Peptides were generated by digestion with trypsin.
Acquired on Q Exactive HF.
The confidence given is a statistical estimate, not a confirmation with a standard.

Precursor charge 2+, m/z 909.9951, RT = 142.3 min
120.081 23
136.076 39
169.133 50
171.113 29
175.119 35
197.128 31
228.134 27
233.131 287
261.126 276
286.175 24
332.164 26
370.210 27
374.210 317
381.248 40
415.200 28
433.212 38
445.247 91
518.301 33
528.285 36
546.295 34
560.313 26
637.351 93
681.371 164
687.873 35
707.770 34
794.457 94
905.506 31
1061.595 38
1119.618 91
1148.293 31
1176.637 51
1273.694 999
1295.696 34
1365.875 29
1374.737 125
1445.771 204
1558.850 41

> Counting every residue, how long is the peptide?
Its length is 16 residues.

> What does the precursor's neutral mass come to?
The m/z less the proton mass (1.00728), all multiplied by 2, is 1817.976 Da.

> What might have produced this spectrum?
M(ox)ILATPGPVEIPYFVR (prob. 99%)

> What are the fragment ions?
175.12 y1 +R | 681.37 y5 | 794.46 y6 +I | 1119.62 y9 +PVE | 560.31 y9²⁺ | 1176.64 y10 +G | 1273.69 y11 +P | 637.35 y11²⁺ | 1374.74 y12 +T | 687.87 y12²⁺ | 1445.77 y13 +A | 1558.85 y14 +L | 261.13 b2 +M(ox)I | 374.21 b3 +L | 445.25 b4 +A | 546.30 b5 +T | 197.13 b2-CH4SO | 381.25 b4-CH4SO | 528.29 b5-H2O | 233.13 a2 | 518.30 a5 | 286.18 int. LAT | 120.08 imm F | 136.08 imm Y

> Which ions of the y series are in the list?
y1, y5, y6, y9, y10, y11, y12, y13 and y14.

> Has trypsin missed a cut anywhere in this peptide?
Count: 0.